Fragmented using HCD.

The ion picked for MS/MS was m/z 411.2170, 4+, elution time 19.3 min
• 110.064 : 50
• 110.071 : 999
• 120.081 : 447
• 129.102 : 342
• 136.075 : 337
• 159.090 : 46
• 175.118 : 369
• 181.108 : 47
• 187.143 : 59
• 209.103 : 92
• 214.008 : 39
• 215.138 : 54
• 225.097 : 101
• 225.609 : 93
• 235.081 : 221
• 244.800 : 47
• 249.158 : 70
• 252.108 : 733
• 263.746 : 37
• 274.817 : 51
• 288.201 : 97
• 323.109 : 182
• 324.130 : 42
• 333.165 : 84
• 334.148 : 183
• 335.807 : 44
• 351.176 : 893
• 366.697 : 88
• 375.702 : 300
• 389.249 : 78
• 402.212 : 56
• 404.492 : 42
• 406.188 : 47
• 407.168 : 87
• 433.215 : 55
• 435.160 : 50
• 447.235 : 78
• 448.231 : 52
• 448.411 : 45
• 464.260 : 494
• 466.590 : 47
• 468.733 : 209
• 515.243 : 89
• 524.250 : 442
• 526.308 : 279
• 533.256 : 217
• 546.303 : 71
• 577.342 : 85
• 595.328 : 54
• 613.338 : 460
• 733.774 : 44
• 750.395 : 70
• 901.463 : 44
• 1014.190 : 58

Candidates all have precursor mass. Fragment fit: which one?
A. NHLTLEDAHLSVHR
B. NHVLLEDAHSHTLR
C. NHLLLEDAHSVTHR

Which one? B, NHVLLEDAHSHTLR.

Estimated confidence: almost certain
Marked peaks:
| m/z | ion |
|---|---|
| 110.071 | imm H |
| 175.118 | y1 |
| 181.108 | int AH-CO |
| 187.143 | int TL-CO |
| 209.103 | int AH |
| 215.138 | int TL |
| 225.097 | int HS |
| 235.081 | b2-NH3 |
| 252.108 | b2 |
| 288.201 | y2 |
| 324.130 | int DAH |
| 333.165 | b3-H2O |
| 334.148 | b3-NH3 |
| 351.176 | b3 |
| 366.697 | y6-H2O++ |
| 375.702 | y6++ |
| 389.249 | y3 |
| 402.212 | y7-H2O++ |
| 447.235 | b4-NH3 |
| 464.260 | b4 |
| 468.733 | y8++ |
| 524.250 | y9-H2O++ |
| 526.308 | y4 |
| 533.256 | y9++ |
| 577.342 | b5 |
| 595.328 | y5-H2O |
| 613.338 | y5 |
| 750.395 | y6 |